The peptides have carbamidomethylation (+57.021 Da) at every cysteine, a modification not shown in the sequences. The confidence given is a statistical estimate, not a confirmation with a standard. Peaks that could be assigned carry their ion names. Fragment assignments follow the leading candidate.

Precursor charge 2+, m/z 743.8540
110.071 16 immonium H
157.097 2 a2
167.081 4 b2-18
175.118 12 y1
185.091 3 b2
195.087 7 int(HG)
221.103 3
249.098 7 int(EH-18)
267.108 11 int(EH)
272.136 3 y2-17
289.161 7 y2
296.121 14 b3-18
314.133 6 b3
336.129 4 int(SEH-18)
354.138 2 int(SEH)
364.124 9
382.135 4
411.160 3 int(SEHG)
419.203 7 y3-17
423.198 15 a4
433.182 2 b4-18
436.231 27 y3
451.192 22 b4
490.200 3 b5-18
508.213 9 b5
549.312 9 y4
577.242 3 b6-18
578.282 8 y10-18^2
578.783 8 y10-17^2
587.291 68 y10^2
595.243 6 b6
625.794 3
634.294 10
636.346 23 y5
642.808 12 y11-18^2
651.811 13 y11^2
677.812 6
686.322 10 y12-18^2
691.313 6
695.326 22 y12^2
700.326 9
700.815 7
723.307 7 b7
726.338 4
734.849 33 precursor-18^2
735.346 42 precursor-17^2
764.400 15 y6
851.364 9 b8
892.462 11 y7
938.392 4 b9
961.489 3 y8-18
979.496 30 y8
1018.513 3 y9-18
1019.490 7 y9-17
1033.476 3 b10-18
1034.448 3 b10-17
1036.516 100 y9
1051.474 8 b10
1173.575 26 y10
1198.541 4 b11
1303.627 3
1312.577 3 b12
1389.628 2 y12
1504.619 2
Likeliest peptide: PSEHGSQQSIFNR
ID confidence: 0.99
Elemental formula: C62H95N21O22
Calculated mass: 1485.6961 Da
Bonds covered: 12 of 12
Taxon: Homo sapiens
Neutral mass: 1485.693 Da
Residues whose order the peaks leave open: none

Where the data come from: Taxonomy: Homo sapiens. Fragmentation: HCD.